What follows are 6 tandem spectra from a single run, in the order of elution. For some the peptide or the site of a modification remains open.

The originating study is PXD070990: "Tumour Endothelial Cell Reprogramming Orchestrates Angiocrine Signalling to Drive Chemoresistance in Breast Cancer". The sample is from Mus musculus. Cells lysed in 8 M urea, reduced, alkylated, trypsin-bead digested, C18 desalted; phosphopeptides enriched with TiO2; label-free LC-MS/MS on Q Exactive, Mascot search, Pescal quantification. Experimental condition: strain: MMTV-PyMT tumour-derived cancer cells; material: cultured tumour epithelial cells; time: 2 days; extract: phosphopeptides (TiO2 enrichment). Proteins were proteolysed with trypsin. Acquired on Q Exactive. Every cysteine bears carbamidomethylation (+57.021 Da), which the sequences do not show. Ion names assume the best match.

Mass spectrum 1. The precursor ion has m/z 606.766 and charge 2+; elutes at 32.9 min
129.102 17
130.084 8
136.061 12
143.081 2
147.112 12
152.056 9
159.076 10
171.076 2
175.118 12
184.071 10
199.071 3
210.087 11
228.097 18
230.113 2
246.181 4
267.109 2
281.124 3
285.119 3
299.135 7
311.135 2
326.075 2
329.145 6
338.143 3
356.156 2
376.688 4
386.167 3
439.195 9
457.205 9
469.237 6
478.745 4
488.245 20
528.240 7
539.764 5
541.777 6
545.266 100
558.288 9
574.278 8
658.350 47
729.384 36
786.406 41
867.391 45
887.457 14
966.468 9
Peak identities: 175.118 y1; 488.245 y4; 545.266 y5; 658.350 y6; 729.384 y7; 786.406 y8; 887.457 y9; 159.076 b2; 326.075 b3; 528.240 y5-NH3; 478.745 y10-H3PO4²⁺; 228.097 b3-H3PO4; 329.145 b4-H3PO4; 386.167 b5-H3PO4; 457.205 b6-H3PO4; 230.113 internal-TGA
Top hit: TGS[Phospho]TGALGPSER
Match confidence: 98%
Chemical formula: C45H78N15O22P
Monoisotopic mass: 1211.5183 Da
Protein's organism: Mus musculus
Measured neutral mass: 1211.517 Da

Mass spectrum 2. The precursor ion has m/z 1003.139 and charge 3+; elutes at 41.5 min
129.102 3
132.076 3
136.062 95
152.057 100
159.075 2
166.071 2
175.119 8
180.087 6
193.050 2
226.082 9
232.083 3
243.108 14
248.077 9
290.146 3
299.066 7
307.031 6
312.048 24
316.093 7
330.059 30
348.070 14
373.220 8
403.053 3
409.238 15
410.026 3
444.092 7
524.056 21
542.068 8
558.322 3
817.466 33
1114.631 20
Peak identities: 175.119 y1; 373.220 y3; 817.466 y7; 409.238 y7²⁺; 1114.631 y10; 243.108 b2; 226.082 b2-NH3
Top hit: NQSPAEAEKPAASTS[Phospho]PSCPSLPPHLPTR
Match confidence: 25%
Lower-ranked matches: NQS[Phospho]PAEAEKPAASTSPSCPSLPPHLPTR - 20%; NQSPAEAEKPAAS[Phospho]TSPSCPSLPPHLPTR - 5%; NQSPAEAEKPAASTSPS[Phospho]CPSLPPHLPTR - 5%
Measured neutral mass: 3006.395 Da

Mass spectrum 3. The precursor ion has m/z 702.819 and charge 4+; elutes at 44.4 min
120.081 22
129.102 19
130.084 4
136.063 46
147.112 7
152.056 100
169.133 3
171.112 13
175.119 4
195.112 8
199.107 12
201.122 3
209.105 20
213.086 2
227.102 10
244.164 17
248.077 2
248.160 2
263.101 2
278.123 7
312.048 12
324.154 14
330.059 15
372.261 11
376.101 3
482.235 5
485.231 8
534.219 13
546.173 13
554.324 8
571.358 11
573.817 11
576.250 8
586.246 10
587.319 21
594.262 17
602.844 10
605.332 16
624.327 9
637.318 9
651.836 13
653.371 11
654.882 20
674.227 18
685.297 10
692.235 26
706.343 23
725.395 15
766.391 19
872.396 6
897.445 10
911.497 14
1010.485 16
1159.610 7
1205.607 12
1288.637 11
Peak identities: 147.112 y1; 244.164 y2; 372.261 y3; 725.395 y6; 911.497 y8; 1159.610 y10; 1288.637 y11; 766.391 y14²⁺; 897.445 y16²⁺; 1010.485 y18²⁺; 706.343 y19³⁺; 209.105 b2; 376.101 b3; 692.235 b6; 129.102 y1-H2O; 130.084 y1-NH3; 278.123 b3-H3PO4; 546.173 b5-H2O; 594.262 b6-H3PO4; 674.227 b6-H2O; 324.154 internal-PPE; 482.235 internal-HTDK; 586.246 internal-PPEFD; 120.081 imm F
Top hit: AHS[Phospho]STQPPEFDSGVETFSVHTDKPK
Match confidence: 90%
Lower-ranked matches: AHSS[Phospho]TQPPEFDSGVETFSVHTDKPK - 5%
Chemical formula: C119H179N32O45P
Monoisotopic mass: 2807.2440 Da
Protein's organism: Mus musculus
Measured neutral mass: 2807.247 Da

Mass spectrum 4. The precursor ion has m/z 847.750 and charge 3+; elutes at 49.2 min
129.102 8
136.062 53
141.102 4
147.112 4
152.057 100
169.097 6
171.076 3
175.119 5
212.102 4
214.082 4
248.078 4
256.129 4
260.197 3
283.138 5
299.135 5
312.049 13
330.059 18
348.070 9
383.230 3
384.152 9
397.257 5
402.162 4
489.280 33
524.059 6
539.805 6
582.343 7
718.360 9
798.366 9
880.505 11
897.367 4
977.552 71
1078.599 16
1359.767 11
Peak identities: 147.112 y1; 260.197 y2; 397.257 y3; 582.343 y5; 880.505 y8; 977.552 y9; 489.280 y9²⁺; 1078.599 y10; 539.805 y10²⁺; 1359.767 y13; 129.102 y1-H2O; 214.082 b3-H2O; 402.162 b5-H2O; 256.129 internal-TPG; 283.138 internal-PGQ; 299.135 internal-PNS; 383.230 internal-PALT
Top hit: GSSSTPNSPVTS[Phospho]PALTPGQINAHLK
Match confidence: 35%
Lower-ranked matches: GSSSTPNS[Phospho]PVTSPALTPGQINAHLK - 30%; GSSST[Phospho]PNSPVTSPALTPGQINAHLK - 10%; GSSS[Phospho]TPNSPVTSPALTPGQINAHLK - 5%
Measured neutral mass: 2540.228 Da

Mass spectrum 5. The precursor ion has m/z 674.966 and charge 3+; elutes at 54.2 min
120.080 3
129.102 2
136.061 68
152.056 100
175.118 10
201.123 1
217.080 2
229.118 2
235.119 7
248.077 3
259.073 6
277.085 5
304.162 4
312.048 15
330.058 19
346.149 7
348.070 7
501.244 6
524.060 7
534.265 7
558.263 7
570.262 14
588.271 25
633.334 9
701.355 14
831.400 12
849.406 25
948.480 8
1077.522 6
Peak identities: 175.118 y1; 304.162 y2; 235.119 b2; 534.265 b5; 633.334 b6; 849.406 b8; 948.480 b9; 1077.522 b10; 501.244 y4-H3PO4; 588.271 y5-H3PO4; 701.355 y6-H3PO4; 346.149 b3-H2O; 831.400 b8-H2O
Top hit: HPEGIVSEVEM[Oxidation]LSS[Phospho]QER
Match confidence: 85%
Lower-ranked matches: HPEGIVSEVEM[Oxidation]LS[Phospho]SQER - 15%
Chemical formula: C80H132N23O34PS
Monoisotopic mass: 2021.8765 Da
Protein's organism: Mus musculus
Measured neutral mass: 2021.876 Da

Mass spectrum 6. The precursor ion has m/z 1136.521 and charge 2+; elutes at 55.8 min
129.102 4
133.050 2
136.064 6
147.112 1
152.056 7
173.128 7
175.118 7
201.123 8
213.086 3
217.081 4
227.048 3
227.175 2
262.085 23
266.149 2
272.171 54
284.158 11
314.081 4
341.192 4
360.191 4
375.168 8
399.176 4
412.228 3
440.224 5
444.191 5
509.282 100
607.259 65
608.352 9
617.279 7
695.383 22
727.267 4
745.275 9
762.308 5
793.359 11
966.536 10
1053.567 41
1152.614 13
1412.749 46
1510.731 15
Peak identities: 175.118 y1; 272.171 y2; 607.259 y5; 793.359 y7; 1510.731 y14; 262.085 b2; 375.168 b3; 762.308 b7; 341.192 y3-H3PO4; 412.228 y4-H3PO4; 509.282 y5-H3PO4; 608.352 y6-H3PO4; 695.383 y7-H3PO4; 966.536 y10-H3PO4; 1053.567 y11-H3PO4; 1412.749 y14-H3PO4; 444.191 b4-H2O; 745.275 b7-NH3; 173.128 internal-LS-CO; 201.123 internal-LS; 217.081 internal-SE; 266.149 internal-SVP-H2O; 284.158 internal-SVP; 360.191 internal-PYV
Top hit: TCLSEGNPYVSSALSVPAS[Phospho]PR
Match confidence: 99%
Chemical formula: C93H151N26O36PS
Monoisotopic mass: 2271.0243 Da
Protein's organism: Mus musculus
Measured neutral mass: 2271.027 Da